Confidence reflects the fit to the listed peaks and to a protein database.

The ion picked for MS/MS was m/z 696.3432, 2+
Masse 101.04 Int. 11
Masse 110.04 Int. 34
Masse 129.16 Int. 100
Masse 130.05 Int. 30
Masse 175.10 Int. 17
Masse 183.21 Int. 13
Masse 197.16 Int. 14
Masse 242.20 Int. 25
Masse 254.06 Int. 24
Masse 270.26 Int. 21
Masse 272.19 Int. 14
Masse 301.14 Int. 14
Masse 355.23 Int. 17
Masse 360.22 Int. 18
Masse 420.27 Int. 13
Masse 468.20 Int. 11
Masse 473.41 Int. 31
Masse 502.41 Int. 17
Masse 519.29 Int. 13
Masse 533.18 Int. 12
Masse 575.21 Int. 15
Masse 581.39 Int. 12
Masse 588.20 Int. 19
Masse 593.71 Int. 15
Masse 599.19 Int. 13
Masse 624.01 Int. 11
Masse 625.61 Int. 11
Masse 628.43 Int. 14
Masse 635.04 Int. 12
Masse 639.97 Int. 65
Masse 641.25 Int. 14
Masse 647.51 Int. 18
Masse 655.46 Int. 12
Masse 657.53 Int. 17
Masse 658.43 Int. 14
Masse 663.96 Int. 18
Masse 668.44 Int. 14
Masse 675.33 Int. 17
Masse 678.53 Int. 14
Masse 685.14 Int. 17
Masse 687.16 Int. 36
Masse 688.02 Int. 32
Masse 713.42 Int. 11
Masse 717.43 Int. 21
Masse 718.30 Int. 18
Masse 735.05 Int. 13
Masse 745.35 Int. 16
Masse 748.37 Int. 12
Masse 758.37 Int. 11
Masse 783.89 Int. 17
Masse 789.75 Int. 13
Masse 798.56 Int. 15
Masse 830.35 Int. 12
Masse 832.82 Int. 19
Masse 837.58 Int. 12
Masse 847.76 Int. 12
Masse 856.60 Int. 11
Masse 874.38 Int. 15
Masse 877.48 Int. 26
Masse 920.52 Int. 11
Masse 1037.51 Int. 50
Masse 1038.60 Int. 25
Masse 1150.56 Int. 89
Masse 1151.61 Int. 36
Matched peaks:
175.10: y1
242.20: b2
355.23: b3
360.22: y3
473.41: y4
519.29: y8++
639.97: y10++
675.33: b5
687.16: precursor-H2O++
717.43: y6
877.48: y7
1037.51: y8
1038.60: y8 isotope
1150.56: y9
1151.61: y9 isotope
Hits:
1. IKLC(+57.02)C(+57.02)EDIQGR: 99%
Mods: carbamidomethylation on C4 and carbamidomethylation on C5; Calculated mass: 1390.6697 Da; Matched intensity: 37%; Protein match: Small ribosomal subunit protein eS1 (RPS3A, A0A125YZM9); Organism: Toxoplasma gondii; Residues the ladder does not order: E6-D7, Q9-G10

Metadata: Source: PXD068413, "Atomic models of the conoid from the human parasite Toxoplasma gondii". Sample origin: Toxoplasma gondii. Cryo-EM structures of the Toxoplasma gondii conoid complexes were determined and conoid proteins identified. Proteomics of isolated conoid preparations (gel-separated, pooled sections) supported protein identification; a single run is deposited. Peptides were generated by digestion with trypsin. The spectra were recorded on Orbitrap Eclipse. Fragment m/z values are accurate only to about 0.5.